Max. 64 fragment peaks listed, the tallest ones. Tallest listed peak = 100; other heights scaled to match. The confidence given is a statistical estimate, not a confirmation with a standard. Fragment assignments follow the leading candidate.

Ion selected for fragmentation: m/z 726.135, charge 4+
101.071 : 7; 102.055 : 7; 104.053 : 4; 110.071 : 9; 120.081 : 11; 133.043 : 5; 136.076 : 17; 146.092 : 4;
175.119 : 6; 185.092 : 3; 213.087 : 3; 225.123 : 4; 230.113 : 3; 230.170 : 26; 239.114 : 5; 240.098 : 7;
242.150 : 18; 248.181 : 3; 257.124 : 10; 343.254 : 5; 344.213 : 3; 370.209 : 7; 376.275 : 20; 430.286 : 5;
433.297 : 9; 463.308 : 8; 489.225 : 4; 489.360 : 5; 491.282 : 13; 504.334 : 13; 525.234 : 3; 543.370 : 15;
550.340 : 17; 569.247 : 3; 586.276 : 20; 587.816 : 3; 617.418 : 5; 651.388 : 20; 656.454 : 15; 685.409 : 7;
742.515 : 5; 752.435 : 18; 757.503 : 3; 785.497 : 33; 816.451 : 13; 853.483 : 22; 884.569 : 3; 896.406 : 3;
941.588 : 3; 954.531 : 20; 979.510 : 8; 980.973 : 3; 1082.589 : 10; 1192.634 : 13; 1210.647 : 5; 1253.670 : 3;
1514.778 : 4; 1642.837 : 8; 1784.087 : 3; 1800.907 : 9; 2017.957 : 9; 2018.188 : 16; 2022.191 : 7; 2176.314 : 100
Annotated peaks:
- y1, 175.119
- y4, 489.225
- y5, 586.276
- y7, 896.406
- y8, 1253.670
- y10, 1514.778
- y12, 1642.837
- y14, 1800.907
- y15^2+, 980.973
- y16, 2017.957
- b1, 343.254
- b2, 430.286
- b3, 543.370
- b4, 656.454
- b5, 785.497
- b6, 884.569
- b7, 941.588
- y5-NH3, 569.247
- a5, 757.503
- int(TGA), 230.113
- imm. E, 102.055
- imm. F, 120.081
- imm. C(cam), 133.043
- imm. Y, 136.076
- cleaved tag, 230.170
Interpretation: [TMT6plex]-LSLLEVGC[Carbamidomethyl]GTGANFK[TMT6plex]FYPPGC[Carbamidomethyl]R, 99%
Modifications: a TMT 6/10/11-plex tag on the N-terminus, carbamidomethylation on C8, a TMT 6/10/11-plex tag on K15 and carbamidomethylation on C21 | Elemental formula: C125[13C]8H207N31[15N]2O35S2 | Monoisotopic mass: 2900.5083 Da | Matched intensity: 33% | Backbone bonds with an ion: 15 of 21 | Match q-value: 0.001 | Observed mass: 2900.511 Da | Order not fixed by the main ion series: G9-T10, G11-A12, N13-F14, F16-Y17, P19-C21

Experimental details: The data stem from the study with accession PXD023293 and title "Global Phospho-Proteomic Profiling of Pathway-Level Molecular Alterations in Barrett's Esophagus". Origin (species): Homo sapiens. The sample: material: esophageal biopsy; multiplexed: Barrett's esophagus, paired adjacent normal and non-Barrett's control biopsies. Enzymatic digestion was performed using trypsin. Source instrument: Q Exactive HF-X. Fragment peaks have been charge-reduced to 1+ wherever their charge could be determined.